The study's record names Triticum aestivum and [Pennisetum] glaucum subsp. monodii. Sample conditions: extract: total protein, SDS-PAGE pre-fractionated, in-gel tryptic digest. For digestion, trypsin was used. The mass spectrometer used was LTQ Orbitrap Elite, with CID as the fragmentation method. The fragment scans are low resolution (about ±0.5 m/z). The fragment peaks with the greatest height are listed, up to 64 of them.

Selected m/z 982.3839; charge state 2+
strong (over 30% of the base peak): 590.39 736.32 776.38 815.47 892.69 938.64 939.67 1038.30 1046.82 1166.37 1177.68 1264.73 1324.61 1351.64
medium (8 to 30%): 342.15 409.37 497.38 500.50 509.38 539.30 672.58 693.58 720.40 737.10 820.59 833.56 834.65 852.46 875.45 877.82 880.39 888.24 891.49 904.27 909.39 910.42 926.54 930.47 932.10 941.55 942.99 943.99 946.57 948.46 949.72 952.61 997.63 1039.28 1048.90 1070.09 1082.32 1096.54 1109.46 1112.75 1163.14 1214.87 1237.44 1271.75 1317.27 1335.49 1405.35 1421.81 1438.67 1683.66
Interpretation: LNALNNSAGAADDDEDDDE
Estimated probability: 0.99
PTMs: none | Formula: C75H114N22O40 | Precursor mass error: -1.5 ppm | Explained intensity: 26% | Backbone bonds with an ion: 8 of 18 | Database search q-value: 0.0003 | Residues whose order the peaks leave open: L1-N5, D13-E19
Assignments: 509.38 = b5-NH3; 852.46 = y7; 909.39 = b10-NH3; 910.42 = b10-NH3 isotope; 926.54 = b10; 997.63 = b11; 1038.30 = y9; 1039.28 = y9 isotope; 1109.46 = y10; 1112.75 = b12; 1166.37 = y11; 1237.44 = y12; 1324.61 = y13; 1438.67 = y14; 1683.66 = b17-H2O